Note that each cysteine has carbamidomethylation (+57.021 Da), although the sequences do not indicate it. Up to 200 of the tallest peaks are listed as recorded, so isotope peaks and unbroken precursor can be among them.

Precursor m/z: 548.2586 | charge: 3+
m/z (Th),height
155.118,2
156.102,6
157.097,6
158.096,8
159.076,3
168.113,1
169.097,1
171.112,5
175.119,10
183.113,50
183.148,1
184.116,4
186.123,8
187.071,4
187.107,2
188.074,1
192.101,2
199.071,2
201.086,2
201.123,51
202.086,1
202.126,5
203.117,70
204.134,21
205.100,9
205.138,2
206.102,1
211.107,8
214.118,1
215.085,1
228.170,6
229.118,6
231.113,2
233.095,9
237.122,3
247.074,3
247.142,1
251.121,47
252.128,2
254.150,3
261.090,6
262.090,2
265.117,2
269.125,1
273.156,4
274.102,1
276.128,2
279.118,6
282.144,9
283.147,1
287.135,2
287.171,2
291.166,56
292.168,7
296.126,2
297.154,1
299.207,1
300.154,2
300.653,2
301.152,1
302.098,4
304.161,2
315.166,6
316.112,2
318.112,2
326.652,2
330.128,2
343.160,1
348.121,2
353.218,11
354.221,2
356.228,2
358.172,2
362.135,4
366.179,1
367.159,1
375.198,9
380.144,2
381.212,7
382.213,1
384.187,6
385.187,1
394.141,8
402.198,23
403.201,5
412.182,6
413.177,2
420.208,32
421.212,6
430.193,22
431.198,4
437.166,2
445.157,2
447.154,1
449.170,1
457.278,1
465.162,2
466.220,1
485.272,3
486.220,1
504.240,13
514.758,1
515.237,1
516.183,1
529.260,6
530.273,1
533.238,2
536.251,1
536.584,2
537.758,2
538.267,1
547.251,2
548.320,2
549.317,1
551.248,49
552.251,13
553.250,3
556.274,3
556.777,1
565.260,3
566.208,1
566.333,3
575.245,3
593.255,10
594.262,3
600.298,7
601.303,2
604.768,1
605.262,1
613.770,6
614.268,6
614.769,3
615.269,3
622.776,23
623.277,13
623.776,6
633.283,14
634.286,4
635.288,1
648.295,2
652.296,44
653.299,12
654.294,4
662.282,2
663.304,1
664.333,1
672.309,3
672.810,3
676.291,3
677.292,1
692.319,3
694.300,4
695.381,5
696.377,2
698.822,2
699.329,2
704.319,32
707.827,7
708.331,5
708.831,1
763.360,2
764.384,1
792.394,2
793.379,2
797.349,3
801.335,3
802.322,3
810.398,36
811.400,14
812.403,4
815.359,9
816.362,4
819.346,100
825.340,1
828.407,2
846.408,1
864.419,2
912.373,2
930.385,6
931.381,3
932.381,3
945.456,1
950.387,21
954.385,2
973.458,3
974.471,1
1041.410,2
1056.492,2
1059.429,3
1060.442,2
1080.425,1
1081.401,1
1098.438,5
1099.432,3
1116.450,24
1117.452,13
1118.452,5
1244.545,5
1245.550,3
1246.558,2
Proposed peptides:
  EVAVKGEDYTMESGK (confidence 0.99)
Theoretical neutral mass: 1641.7556 Da | Precursor mass error: -1.0 ppm | Source protein: Aconitate hydratase (acnA, Q5LR20)
Peak annotations: 159.076 is int. GE-CO, 171.112 is int. VA, 186.123 is y2-H2O+, 187.071 is int. GE, 187.107 is y2-NH3+, 188.074 is int. GE M+1, 201.123 is a2+, 202.126 is a2+ M+1, 204.134 is y2+, 205.100 is int. TM-CO, 205.138 is y2+ M+1, 206.102 is int. TM-CO M+1, 211.107 is b2-H2O+, 215.085 is int. TM-H2O, 228.170 is int. VK, 229.118 is b2+, 233.095 is int. TM, 237.122 is int. YT-CO, 261.090 is int. ME, 262.090 is int. ME M+1, 265.117 is int. YT, 273.156 is y3-H2O+, 274.102 is int. ESG, 276.128 is y5++, 282.144 is b3-H2O+, 283.147 is b3-H2O+ M+1, 291.166 is y3+, 292.168 is y3+ M+1, 297.154 is int. KGE-H2O, 299.207 is int. AVK, 300.154 is b3+, 302.098 is int. GED, 315.166 is int. KGE, 326.652 is y6++, 348.121 is int. MES, 356.228 is int. AVKG, 362.135 is int. TME, 380.144 is int. DYT, 381.212 is b4-H2O+, 382.213 is b4-H2O+ M+1, 402.198 is y4-H2O+, 403.201 is y4-H2O+ M+1, 420.208 is y4+, 421.212 is y4+ M+1, 430.193 is int. KGED, 431.198 is int. KGED M+1, 449.170 is int. TMES, 465.162 is int. GEDY, 533.238 is y5-H2O+, 537.758 is b10-H2O++, 551.248 is y5+, 552.251 is y5+ M+1, 553.250 is y5+ M+2, 566.333 is b6-H2O+, 613.770 is y11-H2O++, 614.268 is y11-H2O++ M+1, 614.769 is y11-H2O++ M+2, 615.269 is y11-H2O++ M+3, 622.776 is y11++, 623.277 is y11++ M+1, 623.776 is y11++ M+2, 652.296 is y6+, 653.299 is y6+ M+1, 663.304 is y12-H2O++, 672.309 is y12++, 672.810 is y12++ M+1, 698.822 is y13-H2O++, 699.329 is y13-H2O++ M+1, 707.827 is y13++, 708.331 is y13++ M+1, 708.831 is y13++ M+2, 797.349 is y7-H2O+, 810.398 is b8-H2O+, 811.400 is b8-H2O+ M+1, 812.403 is b8-H2O+ M+2, 815.359 is y7+, 816.362 is y7+ M+1, 828.407 is b8+, 912.373 is y8-H2O+, 930.385 is y8+, 931.381 is y8+ M+1, 932.381 is y8+ M+2, 973.458 is b9-H2O+, 1041.410 is y9-H2O+, 1059.429 is y9+, 1098.438 is y10-H2O+, 1099.432 is y10-H2O+ M+1, 1116.450 is y10+, 1117.452 is y10+ M+1, 1118.452 is y10+ M+2, 1244.545 is y11+, 1245.550 is y11+ M+1, 1246.558 is y11+ M+2
Probable co-eluting peptide: FMDAEEAER (2+, m/z 549.23): 175.119 is y1+, 304.161 is y2+, 375.198 is y3+, 394.141 is b3+, 504.240 is y4+, 633.283 is y5+, 704.319 is y6+, 819.346 is y7+, 950.387 is y8+

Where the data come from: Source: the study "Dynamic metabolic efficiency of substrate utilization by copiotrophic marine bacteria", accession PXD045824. Species listed for the study: Alteromonas macleodii and Ruegeria pomeroyi DSS-3. Recorded for this sample: strain: DSS-3; material: cells; medium: acetate. Proteolysis was carried out with trypsin. Recorded on Orbitrap Fusion.